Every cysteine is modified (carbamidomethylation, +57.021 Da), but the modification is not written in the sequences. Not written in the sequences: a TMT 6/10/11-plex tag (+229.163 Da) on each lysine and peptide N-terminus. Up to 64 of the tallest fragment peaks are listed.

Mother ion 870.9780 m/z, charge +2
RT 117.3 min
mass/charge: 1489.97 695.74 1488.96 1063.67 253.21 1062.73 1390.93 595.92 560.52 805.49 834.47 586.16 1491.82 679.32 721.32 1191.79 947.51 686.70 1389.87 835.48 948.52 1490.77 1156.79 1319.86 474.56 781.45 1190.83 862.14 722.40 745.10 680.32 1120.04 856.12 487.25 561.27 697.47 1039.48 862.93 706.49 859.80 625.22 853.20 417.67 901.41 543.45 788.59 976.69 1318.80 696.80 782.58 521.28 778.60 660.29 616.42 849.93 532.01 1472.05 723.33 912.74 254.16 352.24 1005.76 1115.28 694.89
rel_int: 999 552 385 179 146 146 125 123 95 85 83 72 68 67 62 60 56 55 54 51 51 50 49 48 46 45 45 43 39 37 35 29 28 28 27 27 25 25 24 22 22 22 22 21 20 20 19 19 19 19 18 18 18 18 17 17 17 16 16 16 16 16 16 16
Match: YGATVLLDGAQAVPH
Estimated confidence: 0.99
Mods: only the fixed ones; Chemical formula: C76[13C]4H126N19[15N]O23; Calculated mass: 1739.9409 Da; Cleavages seen: 9 of 14; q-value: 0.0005; Measured neutral mass: 1739.941 Da; Cleavage: one end was not made by the enzyme; Order not shown by the fragments: Y1-T4, G9-A10, P14-H15
Fragment assignments:
  253.21 y(2)
  352.24 y(3)
  560.52 y(11)^2+
  679.32 y(7)
  680.32 y(7) isotope
  721.32 b(5)
  834.47 b(6)
  835.48 b(6) isotope
  862.14 parent-18^2+
  947.51 b(7)
  1062.73 b(8)
  1190.83 b(10)
  1318.80 b(11)
  1389.87 b(12)
  1488.96 b(13)

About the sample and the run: Organism of origin: Paratrimastix pyriformis. Recorded for this sample: material: cells; tmt channels: differential centrifugation subcellular fractions (LOPIT). Digestion of the proteins employed trypsin. The mass spectrometer used was Orbitrap Fusion, with CID as the fragmentation method. Expect fragment mass errors of up to 0.5 m/z.